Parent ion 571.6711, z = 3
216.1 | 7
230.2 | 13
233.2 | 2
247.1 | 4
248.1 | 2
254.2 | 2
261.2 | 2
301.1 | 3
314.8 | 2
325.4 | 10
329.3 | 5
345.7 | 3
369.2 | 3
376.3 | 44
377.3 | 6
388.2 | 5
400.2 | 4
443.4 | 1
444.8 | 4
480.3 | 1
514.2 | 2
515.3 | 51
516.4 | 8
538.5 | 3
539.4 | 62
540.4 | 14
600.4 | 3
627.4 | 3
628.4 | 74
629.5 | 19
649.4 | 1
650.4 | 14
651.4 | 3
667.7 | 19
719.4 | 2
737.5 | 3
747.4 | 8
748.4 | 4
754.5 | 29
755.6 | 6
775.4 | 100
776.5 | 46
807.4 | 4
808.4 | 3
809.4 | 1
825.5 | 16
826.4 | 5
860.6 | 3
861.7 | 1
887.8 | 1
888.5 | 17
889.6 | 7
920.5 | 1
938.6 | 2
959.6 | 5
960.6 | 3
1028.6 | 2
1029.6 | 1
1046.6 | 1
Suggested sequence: (tmt)-VADIFLASQYK(tmt)
Assignment confidence: 0.99
PTMs: a TMT 6/10/11-plex tag on the N-terminus and a TMT 6/10/11-plex tag on K11 | Calculated monoisotopic mass: 1711.9915 Da | Error: +0.0 ppm | Matched intensity: 85% | Backbone bonds with an ion: 10 of 10 | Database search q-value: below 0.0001
Ion assignments: 325.4 is y3-H2O^2; 329.3 is b1; 376.3 is y1; 377.3 is y1 13C; 388.2 is b5^2; 400.2 is b2; 444.8 is b6^2; 515.3 is b3; 516.4 is b3 13C; 539.4 is y2; 540.4 is y2 13C; 628.4 is b4; 629.5 is b4 13C; 650.4 is y3-NH3; 651.4 is y3-NH3 13C; 737.5 is y4-NH3; 754.5 is y4; 755.6 is y4 13C; 775.4 is b5; 776.5 is b5 13C; 807.4 is y5-H2O; 825.5 is y5; 826.4 is y5 13C; 888.5 is b6; 889.6 is b6 13C; 959.6 is b7; 960.6 is b7 13C; 1046.6 is b8

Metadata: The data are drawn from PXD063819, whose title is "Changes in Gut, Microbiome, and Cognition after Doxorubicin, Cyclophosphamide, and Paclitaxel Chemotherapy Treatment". The sample was obtained from Mus musculus. Protein cleavage by trypsin. Data acquired on Orbitrap Eclipse. Fragment m/z values are accurate only to about 0.5.